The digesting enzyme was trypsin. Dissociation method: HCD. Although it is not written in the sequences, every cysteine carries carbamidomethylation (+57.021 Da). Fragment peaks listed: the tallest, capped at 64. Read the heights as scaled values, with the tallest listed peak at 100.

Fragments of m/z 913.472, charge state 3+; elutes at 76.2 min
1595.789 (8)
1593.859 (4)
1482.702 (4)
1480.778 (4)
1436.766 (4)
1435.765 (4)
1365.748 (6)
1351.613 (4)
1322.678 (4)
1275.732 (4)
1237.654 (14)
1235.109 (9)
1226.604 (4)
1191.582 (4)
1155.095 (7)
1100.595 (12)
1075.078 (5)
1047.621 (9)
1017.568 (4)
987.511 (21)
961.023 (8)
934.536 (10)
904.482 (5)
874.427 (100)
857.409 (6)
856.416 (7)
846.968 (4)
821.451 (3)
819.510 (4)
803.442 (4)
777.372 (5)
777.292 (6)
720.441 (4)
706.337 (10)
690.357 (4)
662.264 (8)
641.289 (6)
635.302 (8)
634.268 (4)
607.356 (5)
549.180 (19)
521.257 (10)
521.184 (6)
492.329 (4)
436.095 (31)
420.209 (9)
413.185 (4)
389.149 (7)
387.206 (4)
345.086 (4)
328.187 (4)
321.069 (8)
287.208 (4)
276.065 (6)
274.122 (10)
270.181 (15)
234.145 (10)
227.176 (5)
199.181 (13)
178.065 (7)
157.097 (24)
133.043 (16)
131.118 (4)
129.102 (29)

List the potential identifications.
(+43.01)-LICCDILDVLDKHLIPAANTGESK 99%

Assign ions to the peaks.
129.10 (a1) | 133.04 (imm(C(cam))) | 157.10 (b1) | 199.18 (IL-CO internal) | 227.18 (IL internal) | 234.15 (y2) | 270.18 (b2) | 274.12 (IC internal) | 276.07 (CD internal) | 321.07 (CC internal) | 328.19 (LDV internal) | 389.15 (CDI internal) | 420.21 (y4) | 436.10 (CCD internal) | 492.33 (KHLI internal) | 521.26 (y5) | 549.18 (ICCD internal) | 635.30 (y6) | 706.34 (y7) | 777.37 (y8) | 846.97 (y16²⁺) | 856.42 (y9-H2O) | 874.43 (y9) | 904.48 (y17²⁺) | 961.02 (y18²⁺) | 987.51 (y10) | 1017.57 (y19²⁺) | 1075.08 (y20²⁺) | 1100.60 (y11) | 1155.10 (y21²⁺) | 1226.60 (y22-NH3²⁺) | 1235.11 (y22²⁺) | 1237.65 (y12) | 1365.75 (y13) | 1480.78 (y14) | 1593.86 (y15)

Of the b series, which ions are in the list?
b1 and b2.

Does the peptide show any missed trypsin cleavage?
The missed-cleavage count is 1, with no cut after K12.